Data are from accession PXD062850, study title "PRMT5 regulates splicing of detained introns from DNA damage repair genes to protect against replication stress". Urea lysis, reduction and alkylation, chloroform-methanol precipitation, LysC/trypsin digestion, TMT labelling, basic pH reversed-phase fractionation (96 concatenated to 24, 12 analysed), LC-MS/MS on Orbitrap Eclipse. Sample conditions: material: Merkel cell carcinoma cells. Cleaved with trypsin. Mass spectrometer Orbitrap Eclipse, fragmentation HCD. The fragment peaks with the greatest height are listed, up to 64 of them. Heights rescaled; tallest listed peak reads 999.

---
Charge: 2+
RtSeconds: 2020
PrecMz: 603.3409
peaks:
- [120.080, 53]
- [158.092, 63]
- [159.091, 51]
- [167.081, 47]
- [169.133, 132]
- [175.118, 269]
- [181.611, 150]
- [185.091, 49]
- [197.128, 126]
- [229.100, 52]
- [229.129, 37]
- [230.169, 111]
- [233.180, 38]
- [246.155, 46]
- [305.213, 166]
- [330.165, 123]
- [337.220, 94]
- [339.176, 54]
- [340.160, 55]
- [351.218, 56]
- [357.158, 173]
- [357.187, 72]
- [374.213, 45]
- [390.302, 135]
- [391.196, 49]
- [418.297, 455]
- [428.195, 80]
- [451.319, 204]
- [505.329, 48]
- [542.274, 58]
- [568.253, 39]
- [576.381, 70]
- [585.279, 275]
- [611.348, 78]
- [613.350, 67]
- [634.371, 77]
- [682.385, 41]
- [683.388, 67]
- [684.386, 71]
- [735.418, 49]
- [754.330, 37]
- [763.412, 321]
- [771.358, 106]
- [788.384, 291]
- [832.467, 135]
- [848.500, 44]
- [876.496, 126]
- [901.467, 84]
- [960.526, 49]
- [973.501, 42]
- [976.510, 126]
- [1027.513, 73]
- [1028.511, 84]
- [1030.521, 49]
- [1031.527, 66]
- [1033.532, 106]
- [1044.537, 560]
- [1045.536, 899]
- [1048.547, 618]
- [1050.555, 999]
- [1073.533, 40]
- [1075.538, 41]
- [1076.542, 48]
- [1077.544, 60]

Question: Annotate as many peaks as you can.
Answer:
418.297  b1
788.384  y6
585.279  y5-NH3
175.118  y1
357.158  internal PMQ
305.213  intact tag
832.467  b4
390.302  a1
771.358  y6-NH3
428.195  internal PMQA
357.187  y3-NH3
576.381  a2
158.092  y1-NH3
159.091  imm W
960.526  b5
246.155  y2
374.213  y3
229.129  y2-NH3

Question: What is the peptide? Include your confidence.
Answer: [+304.2071]-LWPMQAR
Certainty: highly likely, 90%

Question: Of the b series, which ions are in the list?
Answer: b1, b4 and b5.

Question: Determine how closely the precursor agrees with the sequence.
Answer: The theoretical m/z is 603.3428, which gives an error of -3.2 ppm.